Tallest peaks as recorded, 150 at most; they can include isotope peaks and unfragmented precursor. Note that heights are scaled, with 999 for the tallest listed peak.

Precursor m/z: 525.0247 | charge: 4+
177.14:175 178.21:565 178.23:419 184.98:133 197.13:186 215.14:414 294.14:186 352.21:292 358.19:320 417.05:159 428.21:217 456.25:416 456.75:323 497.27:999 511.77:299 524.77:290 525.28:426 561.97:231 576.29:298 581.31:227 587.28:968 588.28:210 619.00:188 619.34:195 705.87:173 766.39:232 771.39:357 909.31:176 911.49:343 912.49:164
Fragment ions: 587.28 [y5] | 294.14 [y5++] | 358.19 [y6++ +K] | 911.49 [y8 +PV] | 456.25 [y8++] | 705.87 [y11++ +K[GG]QE] | 771.39 [y12++ +M] | 619.00 [y14+++ +AK[GG]] | 511.77 [y9-H2O++] | 576.29 [y10-NH3++] | 215.14 [a2] | 197.13 [internal-PV] | 588.28 [y5 13C] | 619.34 [y14+++ 13C] | 912.49 [y8 13C]
Sequence: ELAK[GG]MK[GG]QEPVKPEEGR
Match confidence: speculative, 35%

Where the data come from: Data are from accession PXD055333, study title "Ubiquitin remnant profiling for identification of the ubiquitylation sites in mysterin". Organism: Homo sapiens. Experimental condition: strain: HEK293T; material: cells; genotype: mysterin ATPase mutant (K2426A/K2775A) overexpression; extract: K-ε-GG ubiquitin remnant peptide enrichment. Digestion: trypsin. Acquisition: HCD on Orbitrap Fusion Lumos.